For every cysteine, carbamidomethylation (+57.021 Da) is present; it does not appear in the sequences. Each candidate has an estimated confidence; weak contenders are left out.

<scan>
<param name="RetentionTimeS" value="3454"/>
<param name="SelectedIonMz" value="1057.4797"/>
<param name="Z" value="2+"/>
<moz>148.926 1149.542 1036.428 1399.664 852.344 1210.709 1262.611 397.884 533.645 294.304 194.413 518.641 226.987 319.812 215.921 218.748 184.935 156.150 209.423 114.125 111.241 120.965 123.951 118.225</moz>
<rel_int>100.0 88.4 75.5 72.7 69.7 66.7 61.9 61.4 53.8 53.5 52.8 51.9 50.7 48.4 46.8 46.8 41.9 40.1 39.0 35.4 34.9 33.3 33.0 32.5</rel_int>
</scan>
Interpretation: DDQDGLAHLLEHM[+15.9949]AFNGSK
Probability: 60%
Other contenders: none of these - 40%
Ion assignments: b8 at 852.34 | y10 at 1149.54 | y11 at 1262.61 | y12 at 1399.66

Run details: The material is from Prevotella intermedia ATCC 25611 = DSM 20706. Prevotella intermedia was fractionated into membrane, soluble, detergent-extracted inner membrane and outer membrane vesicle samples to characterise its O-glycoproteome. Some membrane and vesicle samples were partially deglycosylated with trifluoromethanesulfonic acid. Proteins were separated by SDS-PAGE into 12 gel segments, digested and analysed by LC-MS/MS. The sample: strain: ATCC 25611. Digestion: trypsin. Instrument of acquisition: Orbitrap Fusion Lumos.